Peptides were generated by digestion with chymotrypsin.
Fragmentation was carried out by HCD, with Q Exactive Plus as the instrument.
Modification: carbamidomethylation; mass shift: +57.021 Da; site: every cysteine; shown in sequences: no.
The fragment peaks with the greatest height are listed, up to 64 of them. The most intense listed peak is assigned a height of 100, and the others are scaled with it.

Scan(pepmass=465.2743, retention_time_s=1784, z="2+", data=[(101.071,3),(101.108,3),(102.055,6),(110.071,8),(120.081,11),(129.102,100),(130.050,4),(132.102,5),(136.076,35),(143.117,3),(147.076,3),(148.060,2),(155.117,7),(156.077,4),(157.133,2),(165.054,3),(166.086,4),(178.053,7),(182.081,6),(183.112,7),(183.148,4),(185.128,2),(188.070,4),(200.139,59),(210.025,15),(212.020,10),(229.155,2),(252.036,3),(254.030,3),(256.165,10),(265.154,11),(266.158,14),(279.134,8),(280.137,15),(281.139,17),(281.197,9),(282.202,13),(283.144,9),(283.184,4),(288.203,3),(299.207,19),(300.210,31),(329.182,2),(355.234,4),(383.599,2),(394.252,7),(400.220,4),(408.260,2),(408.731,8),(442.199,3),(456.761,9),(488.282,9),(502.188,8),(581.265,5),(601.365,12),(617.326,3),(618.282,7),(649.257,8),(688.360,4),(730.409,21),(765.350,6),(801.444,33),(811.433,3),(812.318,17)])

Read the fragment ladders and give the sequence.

The uncharged mass of the precursor at m/z 465.2743 (2+) is 928.534 Da.

Series: y; read from: C-terminus; start: water plus a proton (19.018):
y1 132.102: +113.084 = L/I
y2 288.203: +156.101 = R
y4 488.282: +200.079 = a gap (could be A + E, in either order)
y5 601.365: +113.083 = L/I
y6 730.409: +129.044 = E
y7 801.444: +71.035 = A
From: last y ion; to: whole peptide (MH+); difference: 128.10 = K

In the b series, reading runs from the N-terminus and begins at a proton (1.007):
b2 200.139: +199.132 = a gap (could be A + K, in either order)
b3 329.182: +129.043 = E

Sequence with mass gaps: KAEL[200.079]RL. Any L could be I.

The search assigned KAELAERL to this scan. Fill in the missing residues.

200.079: AE, 200.080 by calculation
Whole peptide: calculated 928.534 Da, measured 928.534.

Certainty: 0.99
Assignments: a1 at 101.108, immonium E at 102.055, y1 at 132.102, b2-NH3 at 183.112, b2 at 200.139, y2 at 288.203, b3 at 329.182, y3-NH3 at 400.220, prec-NH3²⁺ at 456.761, y4 at 488.282, y5 at 601.365, y6 at 730.409, y7 at 801.444